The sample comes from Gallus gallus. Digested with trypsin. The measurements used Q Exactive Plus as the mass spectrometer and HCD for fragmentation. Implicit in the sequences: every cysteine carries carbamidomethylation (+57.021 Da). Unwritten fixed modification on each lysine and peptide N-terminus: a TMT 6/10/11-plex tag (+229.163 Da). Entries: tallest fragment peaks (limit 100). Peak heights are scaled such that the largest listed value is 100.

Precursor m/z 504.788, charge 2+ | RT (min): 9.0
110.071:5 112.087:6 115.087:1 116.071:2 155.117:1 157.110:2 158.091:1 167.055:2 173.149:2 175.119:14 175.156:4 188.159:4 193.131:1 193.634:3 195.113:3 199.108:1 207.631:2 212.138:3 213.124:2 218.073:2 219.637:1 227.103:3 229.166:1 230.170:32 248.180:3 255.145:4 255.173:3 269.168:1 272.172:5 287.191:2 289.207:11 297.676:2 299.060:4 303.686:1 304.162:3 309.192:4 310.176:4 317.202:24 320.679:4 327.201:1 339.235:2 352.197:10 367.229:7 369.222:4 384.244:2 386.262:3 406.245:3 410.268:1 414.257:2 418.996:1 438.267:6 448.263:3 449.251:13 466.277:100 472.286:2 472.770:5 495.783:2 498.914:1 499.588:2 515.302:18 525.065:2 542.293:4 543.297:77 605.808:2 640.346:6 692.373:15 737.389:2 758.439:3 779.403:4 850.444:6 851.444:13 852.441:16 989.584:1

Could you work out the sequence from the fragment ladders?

Neutral mass 1007.561 Da (precursor m/z 504.788, 2+).

y ladder from the C-terminus, baseline water + proton = 19.018:
y1 175.119: +156.101 = R
y2 272.172: +97.053 = P
y3 369.222: +97.050 = P
y4 466.277: +97.055 = P
y6 692.373: +226.096 = maybe E + P; order not shown
Gap from the last y ion to MH+: 316.20 = S with the terminal +229.16

b ladder as read from the N-terminus, with a proton (1.007) as the base:
b1 317.202: +316.195 = S with the terminal +229.16
b2 414.257: +97.055 = P
b3 543.297: +129.040 = E
b4 640.346: +97.049 = P
Last b ion to MH+ minus water: 350.21 = residues not identified by this step

The matching sequence is SPEPPPR, which has a calculated mass of 1007.560 Da.

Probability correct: 0.99
What each peak is: 466.277 [y(4)], 543.297 [b(3)], 230.170 [whole tag], 317.202 [b(1)], 515.302 [a(3)], 692.373 [y(6)], 175.119 [y(1)], 449.251 [y(4)-NH3], 289.207 [a(1)], 352.197 [y(3)-NH3], 640.346 [b(4)], 112.087 [Imm-R-NH3], 272.172 [y(2)], 255.145 [y(2)-NH3], 369.222 [y(3)], 227.103 [internal PE], 386.262 [a(2)], 195.113 [internal PP], 448.263 [y(4)-H2O], 495.783 [precursor-H2O(2+)], 157.110 [y(1)-H2O], 414.257 [b(2)], 199.108 [internal PE-CO], 158.091 [y(1)-NH3]